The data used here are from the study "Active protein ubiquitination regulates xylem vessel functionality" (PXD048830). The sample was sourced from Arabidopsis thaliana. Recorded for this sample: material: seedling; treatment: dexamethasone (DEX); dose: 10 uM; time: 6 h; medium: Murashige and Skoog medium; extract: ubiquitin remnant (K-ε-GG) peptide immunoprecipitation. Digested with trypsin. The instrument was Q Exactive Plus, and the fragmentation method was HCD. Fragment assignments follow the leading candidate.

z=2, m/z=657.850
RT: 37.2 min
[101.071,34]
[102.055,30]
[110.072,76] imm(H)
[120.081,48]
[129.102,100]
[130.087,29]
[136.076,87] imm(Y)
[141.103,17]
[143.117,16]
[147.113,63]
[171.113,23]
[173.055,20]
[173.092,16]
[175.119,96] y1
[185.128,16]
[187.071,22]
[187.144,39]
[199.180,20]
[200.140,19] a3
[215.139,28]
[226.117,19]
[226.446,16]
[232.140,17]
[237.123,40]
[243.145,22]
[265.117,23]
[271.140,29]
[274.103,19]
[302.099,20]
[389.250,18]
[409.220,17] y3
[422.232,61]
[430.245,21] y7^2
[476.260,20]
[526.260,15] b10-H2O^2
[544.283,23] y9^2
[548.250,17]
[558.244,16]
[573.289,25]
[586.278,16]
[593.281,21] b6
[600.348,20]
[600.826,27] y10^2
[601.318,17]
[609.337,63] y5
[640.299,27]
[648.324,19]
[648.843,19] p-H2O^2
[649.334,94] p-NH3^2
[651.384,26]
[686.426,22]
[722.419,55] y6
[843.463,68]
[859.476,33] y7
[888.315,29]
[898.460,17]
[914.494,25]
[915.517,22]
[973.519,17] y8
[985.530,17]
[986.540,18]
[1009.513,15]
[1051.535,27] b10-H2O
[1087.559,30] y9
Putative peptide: GGINNHISLYAR (confident)
PTMs: none; Chemical formula: C57H91N19O17; Bonds covered: 8 of 11; Neutral mass: 1313.685 Da; Residues whose order the peaks leave open: S8-L9, Y10-A11